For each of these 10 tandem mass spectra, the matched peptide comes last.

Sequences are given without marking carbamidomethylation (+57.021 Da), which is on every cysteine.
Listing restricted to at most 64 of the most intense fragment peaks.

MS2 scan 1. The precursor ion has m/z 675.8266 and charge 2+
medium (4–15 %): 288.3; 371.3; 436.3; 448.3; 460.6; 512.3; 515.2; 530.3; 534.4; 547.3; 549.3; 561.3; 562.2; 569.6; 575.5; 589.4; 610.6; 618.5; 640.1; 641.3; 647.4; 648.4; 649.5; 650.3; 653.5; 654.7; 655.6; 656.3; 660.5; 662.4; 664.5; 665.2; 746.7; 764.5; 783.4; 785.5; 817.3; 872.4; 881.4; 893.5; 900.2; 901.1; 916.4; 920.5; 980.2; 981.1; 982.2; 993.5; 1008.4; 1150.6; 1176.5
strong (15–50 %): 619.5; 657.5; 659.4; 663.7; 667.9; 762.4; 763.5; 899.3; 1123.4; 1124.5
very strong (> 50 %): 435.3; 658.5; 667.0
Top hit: INDDMNNVFLR
Reliability: confident
Elemental formula: C57H91N17O19S
Calculated mass: 1349.6398 Da
Bonds covered: 10 of 10
Residues the ladder does not order: none
Marked peaks: 288.3 is y2+ | 435.3 is y3+ | 436.3 is y3+ isotope | 534.4 is y4+ | 561.3 is a5+ | 589.4 is b5+ | 619.5 is y10++ | 648.4 is y5+ | 667.0 is p-H2O++ | 762.4 is y6+ | 817.3 is b7+ | 893.5 is y7+ | 899.3 is b8-NH3+ | 900.2 is b8-NH3+ isotope | 916.4 is b8+ | 1008.4 is y8+ | 1123.4 is y9+ | 1124.5 is y9+ isotope | 1176.5 is b10+

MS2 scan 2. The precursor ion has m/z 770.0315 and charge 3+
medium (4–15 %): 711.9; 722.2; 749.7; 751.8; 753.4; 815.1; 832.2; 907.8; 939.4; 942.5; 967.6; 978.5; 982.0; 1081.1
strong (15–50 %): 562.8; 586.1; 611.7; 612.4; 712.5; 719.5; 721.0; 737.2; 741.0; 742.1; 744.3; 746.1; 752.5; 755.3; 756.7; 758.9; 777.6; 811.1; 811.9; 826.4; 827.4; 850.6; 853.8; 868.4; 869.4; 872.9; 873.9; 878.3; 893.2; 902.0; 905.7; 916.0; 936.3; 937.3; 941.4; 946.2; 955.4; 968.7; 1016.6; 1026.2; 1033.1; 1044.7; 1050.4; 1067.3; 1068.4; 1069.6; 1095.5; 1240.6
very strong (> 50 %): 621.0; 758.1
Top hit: SDGSASSYISLPTTDPFYLMR
Reliability: probable
Elemental formula: C102H154N24O35S
Calculated mass: 2307.0729 Da
Bonds covered: 7 of 20
Residues the ladder does not order: S1-A5, S6-Y8, P12-T14, P16-R21
Marked peaks: 621.0 is y10++ | 721.0 is y12++ | 742.1 is b15++ | 755.3 is b8+ | 777.6 is y13++ | 826.4 is y6+ | 827.4 is y6+ isotope | 868.4 is b9+ | 869.4 is b9+ isotope | 941.4 is y7+ | 942.5 is y7+ isotope | 946.2 is y16++ | 955.4 is b10+ | 1068.4 is b11+ | 1069.6 is b11+ isotope | 1240.6 is y10+

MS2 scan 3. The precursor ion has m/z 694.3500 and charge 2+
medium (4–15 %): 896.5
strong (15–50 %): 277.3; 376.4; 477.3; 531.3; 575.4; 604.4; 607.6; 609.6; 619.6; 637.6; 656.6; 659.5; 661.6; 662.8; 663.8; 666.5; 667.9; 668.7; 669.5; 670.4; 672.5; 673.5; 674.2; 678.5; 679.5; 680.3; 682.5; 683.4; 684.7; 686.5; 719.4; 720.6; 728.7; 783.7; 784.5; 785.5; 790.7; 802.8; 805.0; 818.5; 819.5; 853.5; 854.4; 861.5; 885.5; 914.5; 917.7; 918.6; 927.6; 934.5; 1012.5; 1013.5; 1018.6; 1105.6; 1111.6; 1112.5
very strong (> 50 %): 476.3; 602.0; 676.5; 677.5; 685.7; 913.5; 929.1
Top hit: LYVVEDPSFYR
Reliability: confident
Elemental formula: C66H94N14O19
Calculated mass: 1386.6820 Da
Bonds covered: 5 of 10
Residues the ladder does not order: L1-Y2, P7-R11
Marked peaks: 277.3 is b2+ | 376.4 is b3+ | 604.4 is b5+ | 685.7 is p-H2O++ | 719.4 is b6+ | 784.5 is y6+ | 785.5 is y6+ isotope | 885.5 is b8-H2O+ | 896.5 is y7-NH3+ | 913.5 is y7+ | 914.5 is y7+ isotope | 1012.5 is y8+ | 1013.5 is y8+ isotope | 1111.6 is y9+ | 1112.5 is y9+ isotope

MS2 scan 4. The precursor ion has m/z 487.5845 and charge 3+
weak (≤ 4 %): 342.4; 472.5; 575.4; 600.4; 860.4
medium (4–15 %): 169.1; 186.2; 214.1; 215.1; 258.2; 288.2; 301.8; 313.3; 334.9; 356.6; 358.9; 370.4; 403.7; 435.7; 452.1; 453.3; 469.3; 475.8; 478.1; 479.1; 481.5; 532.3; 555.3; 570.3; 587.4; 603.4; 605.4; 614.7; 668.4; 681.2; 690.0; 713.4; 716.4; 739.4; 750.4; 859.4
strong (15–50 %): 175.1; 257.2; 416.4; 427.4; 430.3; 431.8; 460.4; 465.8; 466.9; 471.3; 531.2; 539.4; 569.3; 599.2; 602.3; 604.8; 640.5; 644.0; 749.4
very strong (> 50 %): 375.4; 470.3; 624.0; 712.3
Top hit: VDPSAEIFADQIR
Reliability: confident
Elemental formula: C64H101N17O22
Calculated mass: 1459.7307 Da
Bonds covered: 10 of 12
Residues the ladder does not order: V1-D2, S4-A5
Marked peaks: 175.1 is y1+ | 215.1 is b2+ | 288.2 is y2+ | 301.8 is y5++ | 356.6 is b7++ | 375.4 is y6++ | 416.4 is y3+ | 430.3 is b8++ | 431.8 is y7++ | 465.8 is b9++ | 470.3 is b5+ | 471.3 is b5+ isotope | 531.2 is y4+ | 532.3 is y4+ isotope | 575.4 is y10++ | 587.4 is b11++ | 599.2 is b6+ | 600.4 is b6+ isotope | 602.3 is y5+ | 603.4 is y5+ isotope | 624.0 is y11++ | 644.0 is b12++ | 712.3 is b7+ | 713.4 is b7+ isotope | 749.4 is y6+ | 750.4 is y6+ isotope | 859.4 is b8+ | 860.4 is b8+ isotope

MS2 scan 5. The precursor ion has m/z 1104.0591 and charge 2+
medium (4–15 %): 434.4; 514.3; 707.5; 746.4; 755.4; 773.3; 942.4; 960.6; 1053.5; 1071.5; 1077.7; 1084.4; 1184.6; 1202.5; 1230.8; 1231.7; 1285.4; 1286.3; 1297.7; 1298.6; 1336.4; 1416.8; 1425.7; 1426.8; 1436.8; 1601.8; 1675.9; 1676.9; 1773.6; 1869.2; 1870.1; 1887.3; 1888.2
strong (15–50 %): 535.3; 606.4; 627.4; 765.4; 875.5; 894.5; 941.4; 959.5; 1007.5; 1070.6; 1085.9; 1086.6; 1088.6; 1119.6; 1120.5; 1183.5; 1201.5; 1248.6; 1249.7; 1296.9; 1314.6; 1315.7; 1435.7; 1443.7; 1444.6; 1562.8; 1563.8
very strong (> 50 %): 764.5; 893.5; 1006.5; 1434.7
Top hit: ESLSDLQWELLEGTATLSSK
Reliability: confident
Elemental formula: C96H155N23O36
Calculated mass: 2206.1005 Da
Bonds covered: 12 of 19
Residues the ladder does not order: E1-D5, L17-K20
Marked peaks: 434.4 is y4+ | 514.3 is b5-H2O+ | 535.3 is y5+ | 606.4 is y6+ | 627.4 is b6-H2O+ | 707.5 is y7+ | 746.4 is y8-H2O+ | 755.4 is b7-H2O+ | 764.5 is y8+ | 765.4 is y8+ isotope | 773.3 is b7+ | 875.5 is y9-H2O+ | 893.5 is y9+ | 894.5 is y9+ isotope | 941.4 is b8-H2O+ | 959.5 is b8+ | 960.6 is b8+ isotope | 1006.5 is y10+ | 1007.5 is y10+ isotope | 1070.6 is b9-H2O+ | 1088.6 is b9+ | 1119.6 is y11+ | 1120.5 is y11+ isotope | 1183.5 is b10-H2O+ | 1184.6 is b10-H2O+ isotope | 1201.5 is b10+ | 1202.5 is b10+ isotope | 1230.8 is y12-H2O+ | 1231.7 is y12-H2O+ isotope | 1248.6 is y12+ | 1249.7 is y12+ isotope | 1314.6 is b11+ | 1315.7 is b11+ isotope | 1416.8 is y13-H2O+ | 1425.7 is b12-H2O+ | 1426.8 is b12-H2O+ isotope | 1434.7 is y13+ | 1435.7 is y13+ isotope | 1443.7 is b12+ | 1444.6 is b12+ isotope | 1562.8 is y14+ | 1563.8 is y14+ isotope | 1601.8 is b14+ | 1675.9 is y15+ | 1676.9 is y15+ isotope

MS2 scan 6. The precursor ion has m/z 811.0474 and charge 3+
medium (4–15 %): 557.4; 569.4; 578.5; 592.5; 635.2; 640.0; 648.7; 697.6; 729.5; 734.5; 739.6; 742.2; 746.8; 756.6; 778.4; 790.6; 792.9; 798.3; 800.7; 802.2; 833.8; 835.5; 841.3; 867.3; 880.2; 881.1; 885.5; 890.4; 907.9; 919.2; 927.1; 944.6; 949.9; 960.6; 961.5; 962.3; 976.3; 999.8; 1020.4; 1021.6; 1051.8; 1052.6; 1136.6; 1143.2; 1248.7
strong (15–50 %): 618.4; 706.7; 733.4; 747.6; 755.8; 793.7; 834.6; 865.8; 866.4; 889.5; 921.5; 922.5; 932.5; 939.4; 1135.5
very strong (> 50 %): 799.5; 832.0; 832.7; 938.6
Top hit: ESISQEMQHILDVSTDPWGMK
Reliability: probable
Elemental formula: C104H163N27O36S2
Calculated mass: 2430.1195 Da
Bonds covered: 8 of 20
Residues the ladder does not order: E1-I3, S4-I10, P17-K21
Marked peaks: 592.5 is b10++ | 618.4 is y5+ | 640.0 is b11-H2O++ | 697.6 is b12-H2O++ | 706.7 is b12++ | 733.4 is y6+ | 734.5 is y6+ isotope | 790.6 is b14-H2O++ | 799.5 is b14++ | 834.6 is y7+ | 835.5 is y7+ isotope | 921.5 is y8+ | 922.5 is y8+ isotope | 1020.4 is y9+ | 1021.6 is y9+ isotope | 1051.8 is y18++ | 1135.5 is y10+ | 1136.6 is y10+ isotope | 1248.7 is y11+

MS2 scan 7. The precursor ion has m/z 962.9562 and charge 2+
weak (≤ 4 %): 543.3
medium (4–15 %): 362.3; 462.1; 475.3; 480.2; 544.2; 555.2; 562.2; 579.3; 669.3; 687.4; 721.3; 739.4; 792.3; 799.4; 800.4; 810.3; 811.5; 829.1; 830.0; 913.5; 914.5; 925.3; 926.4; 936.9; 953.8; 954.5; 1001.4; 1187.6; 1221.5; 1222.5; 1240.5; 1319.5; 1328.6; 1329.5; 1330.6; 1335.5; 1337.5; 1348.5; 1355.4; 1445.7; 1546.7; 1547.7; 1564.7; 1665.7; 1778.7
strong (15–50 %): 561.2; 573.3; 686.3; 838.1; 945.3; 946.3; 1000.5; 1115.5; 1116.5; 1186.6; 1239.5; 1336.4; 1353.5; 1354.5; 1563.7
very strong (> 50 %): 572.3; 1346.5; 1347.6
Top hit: SYQTVCADSNLNPITNK
Reliability: confident
Elemental formula: C80H129N23O30S
Calculated mass: 1923.8996 Da
Bonds covered: 14 of 16
Residues the ladder does not order: S1-Y2, T15-N16
Marked peaks: 362.3 is y3+ | 462.1 is b4-H2O+ | 475.3 is y4+ | 480.2 is b4+ | 555.2 is y5-NH3+ | 561.2 is b5-H2O+ | 572.3 is y5+ | 573.3 is y5+ isotope | 579.3 is b5+ | 669.3 is y6-NH3+ | 686.3 is y6+ | 687.4 is y6+ isotope | 721.3 is b6-H2O+ | 739.4 is b6+ | 792.3 is b7-H2O+ | 799.4 is y7+ | 810.3 is b7+ | 829.1 is y15-H2O++ | 838.1 is y15++ | 913.5 is y8+ | 914.5 is y8+ isotope | 925.3 is b8+ | 926.4 is b8+ isotope | 953.8 is p-H2O++ | 1000.5 is y9+ | 1001.4 is y9+ isotope | 1115.5 is y10+ | 1116.5 is y10+ isotope | 1186.6 is y11+ | 1187.6 is y11+ isotope | 1221.5 is b11-H2O+ | 1222.5 is b11-NH3+ | 1239.5 is b11+ | 1240.5 is b11+ isotope | 1328.6 is y12-H2O+ | 1329.5 is y12-NH3+ | 1330.6 is y12-NH3+ isotope | 1335.5 is b12-H2O+ | 1336.4 is b12-NH3+ | 1337.5 is b12-NH3+ isotope | 1346.5 is y12+ | 1347.6 is y12+ isotope | 1353.5 is b12+ | 1354.5 is b12+ isotope | 1445.7 is y13+ | 1546.7 is y14+ | 1547.7 is y14+ isotope | 1563.7 is b14+ | 1564.7 is b14+ isotope | 1778.7 is b16+

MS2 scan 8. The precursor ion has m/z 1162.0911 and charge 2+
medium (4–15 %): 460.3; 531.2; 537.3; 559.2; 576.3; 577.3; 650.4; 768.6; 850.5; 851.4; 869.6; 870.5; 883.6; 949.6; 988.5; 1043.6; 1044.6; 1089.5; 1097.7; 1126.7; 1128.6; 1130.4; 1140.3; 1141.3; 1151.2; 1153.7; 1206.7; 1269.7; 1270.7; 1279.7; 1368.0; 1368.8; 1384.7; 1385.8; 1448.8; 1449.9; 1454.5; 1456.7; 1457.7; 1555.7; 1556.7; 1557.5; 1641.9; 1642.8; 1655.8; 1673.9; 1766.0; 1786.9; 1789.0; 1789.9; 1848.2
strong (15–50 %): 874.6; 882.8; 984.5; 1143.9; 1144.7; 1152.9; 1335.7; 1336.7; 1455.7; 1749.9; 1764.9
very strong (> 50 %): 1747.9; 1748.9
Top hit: SGGFSVFWADDGLDTGPILLQK
Reliability: probable
Elemental formula: C107H159N25O33
Calculated mass: 2322.1532 Da
Bonds covered: 9 of 21
Residues the ladder does not order: S1-V6, D11-G12, G16-K22
Marked peaks: 768.6 is y7+ | 850.5 is b8-H2O+ | 869.6 is y8+ | 870.5 is y8+ isotope | 984.5 is y9+ | 1097.7 is y10+ | 1152.9 is p-H2O++ | 1269.7 is y12+ | 1270.7 is y12+ isotope | 1384.7 is y13+ | 1385.8 is y13+ isotope | 1454.5 is b14+ | 1455.7 is y14+ | 1456.7 is y14+ isotope | 1555.7 is b15+ | 1556.7 is b15+ isotope | 1641.9 is y15+ | 1642.8 is y15+ isotope | 1789.0 is y16+ | 1789.9 is y16+ isotope

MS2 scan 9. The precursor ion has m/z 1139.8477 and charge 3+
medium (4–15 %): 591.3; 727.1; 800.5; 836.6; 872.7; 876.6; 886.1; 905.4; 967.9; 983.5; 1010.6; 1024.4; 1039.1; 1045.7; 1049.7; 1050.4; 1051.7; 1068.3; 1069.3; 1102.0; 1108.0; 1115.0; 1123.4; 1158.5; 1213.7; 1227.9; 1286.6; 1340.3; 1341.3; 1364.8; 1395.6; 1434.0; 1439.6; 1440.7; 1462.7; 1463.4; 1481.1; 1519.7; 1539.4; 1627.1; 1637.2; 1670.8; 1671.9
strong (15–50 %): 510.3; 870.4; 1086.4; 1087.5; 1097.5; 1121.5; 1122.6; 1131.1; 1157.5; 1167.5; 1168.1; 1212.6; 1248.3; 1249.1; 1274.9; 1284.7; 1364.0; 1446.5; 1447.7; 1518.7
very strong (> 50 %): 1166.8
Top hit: SSWVMTCAYAPSGSYVACGGLDNICSIYSLK
Reliability: confident
Elemental formula: C148H225N37O48S4
Calculated mass: 3416.5186 Da
Bonds covered: 14 of 30
Protein: Guanine nucleotide-binding protein subunit beta (CGI_10019080, K1PWZ3)
Residues the ladder does not order: S1-M5, T6-A8, P11-S12, S14-V16, G19-L21, C25-I27, Y28-K31
Marked peaks: 510.3 is y4+ | 591.3 is b5+ | 800.5 is y14++ | 870.4 is y7+ | 876.6 is y16-H2O++ | 905.4 is b8-H2O+ | 983.5 is y8+ | 1010.6 is y18++ | 1039.1 is y19++ | 1086.4 is b9+ | 1087.5 is b9+ isotope | 1097.5 is y9+ | 1131.1 is y21++ | 1157.5 is b10+ | 1158.5 is b10+ isotope | 1166.8 is y22++ | 1212.6 is y10+ | 1213.7 is y10+ isotope | 1248.3 is y23++ | 1439.6 is y13+ | 1670.8 is y15+ | 1671.9 is y15+ isotope

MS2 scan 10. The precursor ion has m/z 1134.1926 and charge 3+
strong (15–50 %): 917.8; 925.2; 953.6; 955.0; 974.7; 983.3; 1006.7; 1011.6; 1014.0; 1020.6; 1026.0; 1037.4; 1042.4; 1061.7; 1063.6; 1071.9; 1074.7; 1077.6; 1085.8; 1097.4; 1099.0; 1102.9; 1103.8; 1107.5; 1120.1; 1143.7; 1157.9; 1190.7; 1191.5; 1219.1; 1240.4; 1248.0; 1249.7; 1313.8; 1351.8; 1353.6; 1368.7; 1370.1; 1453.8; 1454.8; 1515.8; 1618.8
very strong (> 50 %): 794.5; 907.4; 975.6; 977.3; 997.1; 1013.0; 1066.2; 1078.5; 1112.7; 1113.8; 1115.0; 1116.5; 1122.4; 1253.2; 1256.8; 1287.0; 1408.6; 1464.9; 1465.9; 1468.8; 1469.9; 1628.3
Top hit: TTTNDELEDM[+15.9949]LESGNPAIFTQGIIM[+15.9949]ETQAAK
Reliability: probable
Elemental formula: C142H230N36O56S2
Calculated mass: 3399.5698 Da
Bonds covered: 11 of 30
Residues the ladder does not order: T1-E6, E8-L11, N15-I18, F19-Q21, M25-K31
Marked peaks: 794.5 is y7+ | 907.4 is y8+ | 925.2 is y17++ | 953.6 is y18++ | 974.7 is b18++ | 997.1 is y19++ | 1020.6 is y9+ | 1061.7 is y20++ | 1077.6 is y10+ | 1191.5 is y22++ or b22++ | 1313.8 is y24++ | 1370.1 is y25++ | 1408.6 is b12+ | 1453.8 is y13+ | 1454.8 is y13+ isotope

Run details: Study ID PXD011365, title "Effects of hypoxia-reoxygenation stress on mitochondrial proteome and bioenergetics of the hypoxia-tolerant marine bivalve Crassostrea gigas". Sample organism: Magallana gigas. Proteolysis: trypsin. The fragment scans are low resolution (about ±0.5 m/z).